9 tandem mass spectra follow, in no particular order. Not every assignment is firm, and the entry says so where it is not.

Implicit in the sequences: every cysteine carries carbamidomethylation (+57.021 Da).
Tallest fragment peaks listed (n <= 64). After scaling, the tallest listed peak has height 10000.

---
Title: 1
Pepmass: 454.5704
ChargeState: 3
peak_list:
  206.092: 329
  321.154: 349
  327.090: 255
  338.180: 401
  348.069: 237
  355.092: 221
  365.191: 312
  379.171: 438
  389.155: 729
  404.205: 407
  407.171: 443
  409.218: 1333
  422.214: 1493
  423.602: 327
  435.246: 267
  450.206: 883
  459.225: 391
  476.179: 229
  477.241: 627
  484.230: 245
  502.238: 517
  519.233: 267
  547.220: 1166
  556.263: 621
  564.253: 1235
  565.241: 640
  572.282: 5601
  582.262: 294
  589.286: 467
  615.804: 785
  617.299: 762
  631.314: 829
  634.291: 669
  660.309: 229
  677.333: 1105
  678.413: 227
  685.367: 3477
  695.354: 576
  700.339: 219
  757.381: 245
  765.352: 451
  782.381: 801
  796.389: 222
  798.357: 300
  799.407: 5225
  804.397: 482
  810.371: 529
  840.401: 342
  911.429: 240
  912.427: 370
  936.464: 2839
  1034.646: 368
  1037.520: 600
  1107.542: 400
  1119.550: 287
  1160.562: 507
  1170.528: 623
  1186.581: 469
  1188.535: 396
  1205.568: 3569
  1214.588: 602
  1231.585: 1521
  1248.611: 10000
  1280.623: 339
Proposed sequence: IAS(-18.01)ATHNIYAYR
How sure: 75%
Close rivals: IASAT(-18.01)HNIYAYR (15%)
Peak annotations for the first candidate: 321.154 y_2-NH3; 338.180 y_2; 365.191 int HNI; 379.171 int S(-18.01)ATH; 409.218 y_3; 477.241 b_9^2; 572.282 y_4; 589.286 y_10^2; 615.804 y_11-H2O^2; 660.309 b_7-NH3; 677.333 b_7; 685.367 y_5; 782.381 y_6-NH3; 799.407 y_6; 936.464 y_7; 1037.520 y_8; 1231.585 y_11-NH3; 1248.611 y_11

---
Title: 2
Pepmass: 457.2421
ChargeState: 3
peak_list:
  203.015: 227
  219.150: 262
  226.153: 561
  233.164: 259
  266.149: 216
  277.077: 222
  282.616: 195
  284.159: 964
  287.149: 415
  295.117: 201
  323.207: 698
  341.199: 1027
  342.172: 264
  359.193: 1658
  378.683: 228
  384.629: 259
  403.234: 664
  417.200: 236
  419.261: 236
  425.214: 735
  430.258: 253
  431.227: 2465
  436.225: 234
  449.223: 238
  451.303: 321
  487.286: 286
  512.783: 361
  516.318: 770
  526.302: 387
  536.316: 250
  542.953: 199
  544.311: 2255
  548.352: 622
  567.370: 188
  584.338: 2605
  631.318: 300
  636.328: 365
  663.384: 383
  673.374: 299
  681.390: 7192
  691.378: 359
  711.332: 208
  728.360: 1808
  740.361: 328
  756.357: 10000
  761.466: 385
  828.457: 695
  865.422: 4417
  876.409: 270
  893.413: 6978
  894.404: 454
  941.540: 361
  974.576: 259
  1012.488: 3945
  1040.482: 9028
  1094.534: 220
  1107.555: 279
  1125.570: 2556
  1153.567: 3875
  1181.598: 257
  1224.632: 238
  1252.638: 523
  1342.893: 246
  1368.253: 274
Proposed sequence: unknown

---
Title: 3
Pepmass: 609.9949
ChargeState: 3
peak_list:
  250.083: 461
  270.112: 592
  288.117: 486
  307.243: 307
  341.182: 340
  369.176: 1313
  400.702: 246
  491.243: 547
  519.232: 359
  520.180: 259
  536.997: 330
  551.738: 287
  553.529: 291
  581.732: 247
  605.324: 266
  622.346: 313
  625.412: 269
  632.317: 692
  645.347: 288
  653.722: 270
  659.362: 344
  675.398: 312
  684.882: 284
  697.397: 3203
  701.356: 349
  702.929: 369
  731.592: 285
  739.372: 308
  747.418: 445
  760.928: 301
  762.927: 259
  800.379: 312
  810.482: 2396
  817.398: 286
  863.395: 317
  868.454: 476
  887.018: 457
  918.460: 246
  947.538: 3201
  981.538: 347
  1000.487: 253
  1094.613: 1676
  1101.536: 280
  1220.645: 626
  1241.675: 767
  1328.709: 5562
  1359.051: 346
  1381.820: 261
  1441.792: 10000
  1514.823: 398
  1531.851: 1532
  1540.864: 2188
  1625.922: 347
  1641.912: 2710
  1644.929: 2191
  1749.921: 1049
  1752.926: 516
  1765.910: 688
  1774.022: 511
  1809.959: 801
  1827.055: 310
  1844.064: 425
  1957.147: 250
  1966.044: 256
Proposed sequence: DATVLSFFHILN(-17.03)GAALR
How sure: 65%
Peak annotations: 288.117 b_3; 369.176 b_4-H2O; 519.232 int SFFH; 697.397 y_7; 810.482 y_8; 947.538 y_9; 1000.487 b_9-H2O; 1094.613 y_10; 1241.675 y_11; 1328.709 y_12; 1441.792 y_13; 1540.864 y_14; 1641.912 y_15

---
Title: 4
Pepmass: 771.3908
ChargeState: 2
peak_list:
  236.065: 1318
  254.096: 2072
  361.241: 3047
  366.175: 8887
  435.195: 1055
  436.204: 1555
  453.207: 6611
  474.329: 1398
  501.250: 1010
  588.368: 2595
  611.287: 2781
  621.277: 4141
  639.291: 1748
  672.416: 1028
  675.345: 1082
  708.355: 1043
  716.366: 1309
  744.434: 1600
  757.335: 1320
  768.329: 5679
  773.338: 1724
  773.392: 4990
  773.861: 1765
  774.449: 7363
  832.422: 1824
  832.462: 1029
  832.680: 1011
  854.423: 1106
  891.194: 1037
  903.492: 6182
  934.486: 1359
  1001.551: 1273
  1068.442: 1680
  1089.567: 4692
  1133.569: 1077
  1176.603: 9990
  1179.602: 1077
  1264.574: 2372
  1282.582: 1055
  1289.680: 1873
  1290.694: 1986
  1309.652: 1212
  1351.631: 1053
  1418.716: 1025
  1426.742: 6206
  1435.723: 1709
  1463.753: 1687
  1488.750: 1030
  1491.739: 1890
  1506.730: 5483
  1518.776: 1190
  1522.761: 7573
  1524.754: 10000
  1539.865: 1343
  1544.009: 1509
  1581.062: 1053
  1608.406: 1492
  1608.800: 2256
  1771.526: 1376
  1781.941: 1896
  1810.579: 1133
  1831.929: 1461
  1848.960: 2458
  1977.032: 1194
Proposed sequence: DHLSWEWNLTIK
How sure: 99%
Peak annotations: 361.241 y_3; 366.175 b_3; 435.195 b_4-H2O; 453.207 b_4; 474.329 y_4; 588.368 y_5; 611.287 a_5; 621.277 b_5-H2O; 639.291 b_5; 768.329 b_6; 774.449 y_6; 903.492 y_7; 1068.442 b_8; 1089.567 y_8; 1176.603 y_9; 1264.574 b_10-H2O; 1282.582 b_10; 1289.680 y_10; 1290.694 y_10+i; 1426.742 y_11

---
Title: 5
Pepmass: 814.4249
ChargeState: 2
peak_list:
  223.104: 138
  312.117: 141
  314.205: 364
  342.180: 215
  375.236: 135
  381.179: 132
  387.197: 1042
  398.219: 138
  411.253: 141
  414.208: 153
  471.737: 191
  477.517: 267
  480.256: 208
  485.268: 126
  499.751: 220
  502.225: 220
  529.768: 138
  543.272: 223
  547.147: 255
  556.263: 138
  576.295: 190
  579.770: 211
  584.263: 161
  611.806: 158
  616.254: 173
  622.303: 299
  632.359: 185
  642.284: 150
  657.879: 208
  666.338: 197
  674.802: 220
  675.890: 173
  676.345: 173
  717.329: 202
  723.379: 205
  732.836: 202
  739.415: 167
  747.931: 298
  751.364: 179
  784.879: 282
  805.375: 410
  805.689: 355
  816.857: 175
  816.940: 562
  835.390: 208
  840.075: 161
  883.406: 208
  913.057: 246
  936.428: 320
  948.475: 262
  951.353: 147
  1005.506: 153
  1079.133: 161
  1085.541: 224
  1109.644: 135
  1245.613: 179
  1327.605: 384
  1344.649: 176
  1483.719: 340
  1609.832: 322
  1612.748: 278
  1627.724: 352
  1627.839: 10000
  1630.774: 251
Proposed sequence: SLIATGHLFSVDPDR
How sure: 80%
Peak annotations: 314.205 b_3; 387.197 y_3; 502.225 y_4; 543.272 y_9^2; 584.263 y_5-NH3; 622.303 y_11^2; 835.390 y_7; 948.475 y_8; 1085.541 y_9; 1627.839 precursor

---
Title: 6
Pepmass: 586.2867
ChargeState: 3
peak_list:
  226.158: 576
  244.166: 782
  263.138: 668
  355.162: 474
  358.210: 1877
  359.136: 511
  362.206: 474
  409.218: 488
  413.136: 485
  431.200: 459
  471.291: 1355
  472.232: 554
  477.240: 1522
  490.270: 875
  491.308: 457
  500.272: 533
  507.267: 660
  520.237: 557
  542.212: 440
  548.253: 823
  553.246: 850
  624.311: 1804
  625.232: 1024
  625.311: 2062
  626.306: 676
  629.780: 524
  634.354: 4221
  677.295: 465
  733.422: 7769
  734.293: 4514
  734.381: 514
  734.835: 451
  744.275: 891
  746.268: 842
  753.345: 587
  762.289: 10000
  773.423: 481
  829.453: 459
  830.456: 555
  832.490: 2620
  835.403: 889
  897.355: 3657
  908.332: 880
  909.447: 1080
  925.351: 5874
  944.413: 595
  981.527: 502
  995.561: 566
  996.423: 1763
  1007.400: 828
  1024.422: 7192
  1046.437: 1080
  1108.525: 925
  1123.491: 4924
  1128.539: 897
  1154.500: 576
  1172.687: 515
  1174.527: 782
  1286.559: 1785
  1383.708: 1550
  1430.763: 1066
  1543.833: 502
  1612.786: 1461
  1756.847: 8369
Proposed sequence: SGDNHGGHYVVYLNPK
How sure: 99%
Peak annotations: 244.166 y_2; 263.138 int YV; 358.210 y_3; 362.206 int YVV; 471.291 y_4; 553.246 b_11-H2O^2; 625.232 b_7; 634.354 y_5; 733.422 y_6; 734.293 a_8; 744.275 b_8-H2O; 762.289 b_8; 832.490 y_7; 835.403 y_15^2; 897.355 a_9; 908.332 b_9-NH3; 925.351 b_9; 995.561 y_8; 996.423 a_10; 1007.400 b_10-NH3; 1024.422 b_10; 1123.491 b_11; 1286.559 b_12; 1383.708 y_12; 1612.786 y_14; 1756.847 precursor

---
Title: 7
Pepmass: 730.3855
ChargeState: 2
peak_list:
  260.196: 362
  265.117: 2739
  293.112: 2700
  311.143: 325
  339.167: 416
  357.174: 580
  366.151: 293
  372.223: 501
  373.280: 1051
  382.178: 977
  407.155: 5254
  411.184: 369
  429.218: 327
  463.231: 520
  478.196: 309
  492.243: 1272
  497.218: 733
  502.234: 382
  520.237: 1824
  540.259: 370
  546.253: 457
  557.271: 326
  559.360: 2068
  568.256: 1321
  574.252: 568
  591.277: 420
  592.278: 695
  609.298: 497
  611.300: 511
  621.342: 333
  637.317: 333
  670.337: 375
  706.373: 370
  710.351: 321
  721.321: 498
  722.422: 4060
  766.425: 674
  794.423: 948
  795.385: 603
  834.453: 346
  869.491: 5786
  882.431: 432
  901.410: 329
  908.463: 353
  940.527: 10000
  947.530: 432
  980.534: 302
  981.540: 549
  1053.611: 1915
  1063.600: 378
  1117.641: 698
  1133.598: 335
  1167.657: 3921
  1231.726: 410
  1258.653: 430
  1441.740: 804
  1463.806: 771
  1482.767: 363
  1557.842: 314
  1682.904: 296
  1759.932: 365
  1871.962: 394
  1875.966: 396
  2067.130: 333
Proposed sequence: YENLAFYWILK
How sure: 99%
Peak annotations: 260.196 y_2; 265.117 a_2; 293.112 b_2; 339.167 int ENL-H2O; 357.174 int ENL; 373.280 y_3; 382.178 int AFY; 407.155 b_3; 463.231 int YWI; 492.243 a_4; 497.218 int FYW; 502.234 b_4-H2O; 520.237 b_4; 559.360 y_4; 568.256 int AFYW; 574.252 b_5-NH3; 591.277 b_5; 721.321 b_6-NH3; 722.422 y_5; 869.491 y_6; 901.410 b_7; 940.527 y_7; 1053.611 y_8; 1167.657 y_9

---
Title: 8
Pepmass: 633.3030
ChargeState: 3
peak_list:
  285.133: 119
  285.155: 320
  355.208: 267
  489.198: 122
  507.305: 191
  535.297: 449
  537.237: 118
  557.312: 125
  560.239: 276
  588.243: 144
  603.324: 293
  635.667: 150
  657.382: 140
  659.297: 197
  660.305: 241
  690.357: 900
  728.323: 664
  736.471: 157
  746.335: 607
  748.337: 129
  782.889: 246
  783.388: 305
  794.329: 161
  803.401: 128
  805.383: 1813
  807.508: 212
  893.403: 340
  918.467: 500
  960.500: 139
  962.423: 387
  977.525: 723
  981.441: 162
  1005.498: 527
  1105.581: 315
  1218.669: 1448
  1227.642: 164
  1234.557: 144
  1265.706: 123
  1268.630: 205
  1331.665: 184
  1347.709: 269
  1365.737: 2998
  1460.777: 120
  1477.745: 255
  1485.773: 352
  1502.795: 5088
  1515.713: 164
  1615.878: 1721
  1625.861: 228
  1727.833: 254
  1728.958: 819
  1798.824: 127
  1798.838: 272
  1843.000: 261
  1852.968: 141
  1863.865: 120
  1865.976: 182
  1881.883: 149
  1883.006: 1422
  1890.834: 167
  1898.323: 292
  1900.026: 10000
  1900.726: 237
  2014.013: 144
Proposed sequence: VAT(-18.01)EFESFSLDSTFHAK
How sure: 50%
Close rivals: VATE(-18.01)FESFSLDSTFHAK (25%)
Peak annotations for the first candidate: 355.208 y_3; 603.324 y_5; 659.297 b_6; 690.357 y_6; 728.323 b_7-H2O; 746.335 b_7; 805.383 y_7; 893.403 b_8; 918.467 y_8; 962.423 b_9-H2O; 1005.498 y_9; 1515.713 y_13; 1798.824 y_16

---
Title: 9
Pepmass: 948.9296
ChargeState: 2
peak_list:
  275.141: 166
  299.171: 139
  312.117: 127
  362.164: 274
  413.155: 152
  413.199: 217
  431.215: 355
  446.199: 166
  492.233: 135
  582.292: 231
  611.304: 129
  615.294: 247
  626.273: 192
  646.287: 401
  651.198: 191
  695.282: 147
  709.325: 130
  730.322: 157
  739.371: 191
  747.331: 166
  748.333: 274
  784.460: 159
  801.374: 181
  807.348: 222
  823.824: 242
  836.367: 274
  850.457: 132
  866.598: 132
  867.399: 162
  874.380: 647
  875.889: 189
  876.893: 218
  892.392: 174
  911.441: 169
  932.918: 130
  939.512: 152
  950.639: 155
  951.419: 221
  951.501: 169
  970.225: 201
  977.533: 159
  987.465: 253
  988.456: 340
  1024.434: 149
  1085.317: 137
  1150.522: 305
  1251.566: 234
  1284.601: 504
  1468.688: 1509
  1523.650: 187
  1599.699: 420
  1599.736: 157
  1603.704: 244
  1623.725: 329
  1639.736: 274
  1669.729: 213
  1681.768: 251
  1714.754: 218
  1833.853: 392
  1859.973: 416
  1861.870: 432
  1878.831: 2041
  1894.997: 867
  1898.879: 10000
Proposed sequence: NLAM(+15.99)EATYINHNFSQQ
How sure: 90%
Peak annotations: 299.171 b_3; 362.164 y_3; 446.199 b_4; 646.287 b_6; 730.322 b_7-NH3; 747.331 b_7; 867.399 b_15-NH3^2; 874.380 y_7; 875.889 b_15^2; 892.392 b_8-H2O; 987.465 y_8; 1150.522 y_9; 1251.566 y_10; 1669.729 y_14

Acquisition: Organism of origin: Mus musculus. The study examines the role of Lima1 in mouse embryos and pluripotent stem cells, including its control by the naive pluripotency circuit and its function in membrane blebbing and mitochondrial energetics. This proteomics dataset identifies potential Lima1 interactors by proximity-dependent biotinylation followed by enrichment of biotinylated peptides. Protein digestion was performed with trypsin. Which instrument? timsTOF Pro. Where isotope peaks gave a fragment's charge, it was converted to its singly charged m/z.